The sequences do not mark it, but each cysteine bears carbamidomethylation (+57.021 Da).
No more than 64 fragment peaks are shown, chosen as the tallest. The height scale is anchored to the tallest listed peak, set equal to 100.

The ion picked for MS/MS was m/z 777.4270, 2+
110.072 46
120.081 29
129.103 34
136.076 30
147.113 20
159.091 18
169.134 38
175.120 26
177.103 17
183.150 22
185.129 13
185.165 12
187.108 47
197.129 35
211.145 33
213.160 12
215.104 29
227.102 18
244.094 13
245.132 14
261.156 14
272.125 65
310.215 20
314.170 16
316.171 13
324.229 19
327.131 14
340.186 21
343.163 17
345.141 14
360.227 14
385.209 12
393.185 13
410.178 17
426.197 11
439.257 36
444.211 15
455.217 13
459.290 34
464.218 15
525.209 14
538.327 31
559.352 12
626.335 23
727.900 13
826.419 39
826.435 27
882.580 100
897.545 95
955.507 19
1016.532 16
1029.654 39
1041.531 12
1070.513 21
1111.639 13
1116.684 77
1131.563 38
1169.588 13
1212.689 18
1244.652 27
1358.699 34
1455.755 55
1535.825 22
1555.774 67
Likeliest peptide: NEGHSFPILVLTAR - 90%
PTMs: none
Calculated mass: 1552.8362 Da
Share of listed intensity explained: 21%
Cleavages seen: 5 of 13
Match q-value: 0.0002
Taxon: Streptomyces rimosus
Measured neutral mass: 1552.839 Da
Residues the ladder does not order: N1-E2, G3-H4, P7-A13
Explained peaks:
110.072: immonium H
120.081: immonium F
175.120: y1
244.094: b2
324.229: internal-PIL
525.209: b5
882.580: y8
1029.654: y9
1116.684: y10

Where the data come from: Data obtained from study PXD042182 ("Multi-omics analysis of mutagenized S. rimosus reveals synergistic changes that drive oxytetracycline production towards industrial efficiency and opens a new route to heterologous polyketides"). Sampled organism(s): Streptomyces rimosus subsp. rimosus. Conditions of this sample: material: cells. The protease here was trypsin. The instrument in this experiment was Q Exactive HF. Fragments with a clear isotope pattern were recalculated as singly charged ions.